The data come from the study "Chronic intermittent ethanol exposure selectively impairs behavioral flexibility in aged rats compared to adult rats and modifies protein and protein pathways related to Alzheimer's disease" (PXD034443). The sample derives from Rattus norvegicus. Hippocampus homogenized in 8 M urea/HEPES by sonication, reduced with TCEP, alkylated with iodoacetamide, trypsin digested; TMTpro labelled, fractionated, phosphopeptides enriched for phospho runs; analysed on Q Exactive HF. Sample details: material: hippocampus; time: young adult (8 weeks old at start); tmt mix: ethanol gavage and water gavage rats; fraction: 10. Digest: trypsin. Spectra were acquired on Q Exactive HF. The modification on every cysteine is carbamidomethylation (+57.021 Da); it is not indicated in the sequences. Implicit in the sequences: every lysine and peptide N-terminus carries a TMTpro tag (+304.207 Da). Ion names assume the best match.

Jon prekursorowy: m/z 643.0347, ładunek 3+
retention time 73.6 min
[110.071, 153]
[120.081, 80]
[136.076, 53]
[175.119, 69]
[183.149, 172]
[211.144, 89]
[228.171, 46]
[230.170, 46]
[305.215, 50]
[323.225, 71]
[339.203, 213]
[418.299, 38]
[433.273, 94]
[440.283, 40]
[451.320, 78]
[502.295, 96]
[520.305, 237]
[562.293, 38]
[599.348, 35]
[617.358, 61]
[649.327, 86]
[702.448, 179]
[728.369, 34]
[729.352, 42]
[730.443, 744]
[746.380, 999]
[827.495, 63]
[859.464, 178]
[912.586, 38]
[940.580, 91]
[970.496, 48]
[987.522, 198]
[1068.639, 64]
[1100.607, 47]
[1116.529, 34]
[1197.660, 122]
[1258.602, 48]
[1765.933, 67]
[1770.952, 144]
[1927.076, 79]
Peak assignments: 175.119 -> y1+, 562.293 -> y5+, 649.327 -> y6+, 746.380 -> y7+, 859.464 -> y8+, 987.522 -> y9+, 1100.607 -> y10+, 1197.660 -> y11+, 433.273 -> b1+, 520.305 -> b2+, 617.358 -> b3+, 730.443 -> b4+, 827.495 -> b5+, 940.580 -> b6+, 1068.639 -> b7+, 728.369 -> y7-H2O+, 729.352 -> y7-NH3+, 970.496 -> y9-NH3+, 502.295 -> b2-H2O+, 599.348 -> b3-H2O+, 702.448 -> a4+, 912.586 -> a6+, 183.149 -> int PL-CO, 211.144 -> int PL, 339.203 -> int PIQ, 305.215 -> intact tag
Proposed peptides:
#1 QSPLPIQIPSSQATR | 0.99
Monoisotopic mass: 1926.0859 Da
Error: -1.9 ppm
Explained intensity: 81%
Bonds covered: 11 of 14
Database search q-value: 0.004
Observed mass: 1926.082 Da
Termini: one end was not made by the enzyme
Stretches of unproven order: S11-T14